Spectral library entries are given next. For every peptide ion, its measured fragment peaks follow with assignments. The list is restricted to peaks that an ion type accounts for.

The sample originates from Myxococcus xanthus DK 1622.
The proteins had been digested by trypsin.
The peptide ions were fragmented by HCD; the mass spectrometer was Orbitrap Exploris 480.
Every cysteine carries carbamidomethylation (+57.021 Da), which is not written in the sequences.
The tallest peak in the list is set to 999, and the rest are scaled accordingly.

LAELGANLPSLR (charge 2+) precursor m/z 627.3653
286.177=188 a3
288.204=59 y2
314.171=385 b3
399.262=98 a4
427.252=53 b4
472.288=400 y4
585.375=81 y5
699.418=236 y6
770.451=214 y7
827.476=999 y8
940.558=383 y9
1069.607=156 y10
1140.651=91 y11
Match confidence: 0.99

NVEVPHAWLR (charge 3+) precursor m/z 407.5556
288.203=196 y2
341.693=392 y5(2+)
390.220=999 y6(2+)
439.754=144 y7(2+)
474.281=211 y3
495.268=249 y8-H2O(2+)
504.275=102 y8(2+)
545.320=471 y4
682.380=181 y5
779.433=431 y6
Match confidence: 0.99

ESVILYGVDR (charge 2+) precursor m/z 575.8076
290.148=43 y2
298.140=338 b3-H2O
316.151=229 b3
401.242=54 a4
411.222=215 b4-H2O
429.230=111 b4
446.236=467 y4
591.287=103 y5-H2O
609.299=980 y5
722.384=999 y6
818.446=104 y7-NH3
835.469=616 y7
934.537=153 y8
Match confidence: 0.99

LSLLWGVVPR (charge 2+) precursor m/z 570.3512
255.145=122 y2-NH3
272.172=526 y2
296.197=460 b3-H2O
300.170=38 int LW
314.207=162 b3
348.696=72 y6-NH3(2+)
371.241=93 y3
470.311=67 y4
527.331=719 y5
613.374=35 b5
713.410=999 y6
826.492=287 y7
939.575=91 y8
1026.612=83 y9
Match confidence: 0.99

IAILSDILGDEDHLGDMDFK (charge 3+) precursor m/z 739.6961
294.181=446 y2
298.212=613 b3
316.150=465 int LSD
429.234=271 int ILSD
689.782=372 y12(2+)
712.307=239 y6
733.678=115 prec-H2O(3+)
746.325=528 y13(2+)
802.871=202 y14(2+)
860.368=154 y15(2+)
903.898=999 y16(2+)
960.436=592 y17(2+)
1007.980=114 y18-H2O(2+)
1016.969=234 y18(2+)
1052.511=213 y19(2+)
1321.559=110 y11
1378.549=610 y12
1491.649=228 y13
Match confidence: 0.99